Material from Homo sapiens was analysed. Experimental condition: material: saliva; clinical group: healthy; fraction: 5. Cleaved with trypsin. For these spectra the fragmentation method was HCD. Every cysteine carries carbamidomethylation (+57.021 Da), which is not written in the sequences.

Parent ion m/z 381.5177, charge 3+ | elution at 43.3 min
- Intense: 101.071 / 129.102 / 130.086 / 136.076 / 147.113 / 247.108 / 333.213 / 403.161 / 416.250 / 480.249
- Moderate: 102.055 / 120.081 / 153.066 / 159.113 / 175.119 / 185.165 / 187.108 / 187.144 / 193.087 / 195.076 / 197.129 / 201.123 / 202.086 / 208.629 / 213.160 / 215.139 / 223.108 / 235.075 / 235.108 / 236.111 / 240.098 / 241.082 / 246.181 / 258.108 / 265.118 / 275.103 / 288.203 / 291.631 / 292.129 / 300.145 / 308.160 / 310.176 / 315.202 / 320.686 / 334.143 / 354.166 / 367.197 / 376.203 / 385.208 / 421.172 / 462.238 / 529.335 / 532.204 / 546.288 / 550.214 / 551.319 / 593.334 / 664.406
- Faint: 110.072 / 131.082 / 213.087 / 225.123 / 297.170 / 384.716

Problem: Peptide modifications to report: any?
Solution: Yes, specifically oxidation on M6.

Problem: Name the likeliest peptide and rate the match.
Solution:
* EYQELM[Oxidation]SVK, probability 98%

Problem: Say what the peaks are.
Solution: y1 at 147.113 | y2 at 246.181 | y3 at 333.213 | y4 at 480.249 | y5 at 593.334 | y5^2+ at 297.170 | b3 at 421.172 | b4 at 550.214 | y1-18 at 129.102 | y1-17 at 130.086 | y3-18 at 315.202 | y4-64 at 416.250 | y4-18 at 462.238 | y5-64 at 529.335 | b2-18 at 275.103 | b3-18 at 403.161 | b4-18 at 532.204 | a1 at 102.055 | a2 at 265.118 | internal SV-28 at 159.113 | internal SV at 187.108 | internal M[Oxidation]S at 235.075 | internal QE-18 at 240.098 | internal QE at 258.108 | internal YQ at 292.129 | internal M[Oxidation]SV at 334.143 | Q immonium at 101.071 | Y immonium at 136.076

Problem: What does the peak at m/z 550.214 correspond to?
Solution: Assignment for m/z 550.214: b4, i.e. the first 4 residues (EYQE), charge 1+.

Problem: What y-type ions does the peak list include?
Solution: y1, y2, y3, y4 and y5.

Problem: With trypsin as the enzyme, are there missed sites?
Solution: It has none.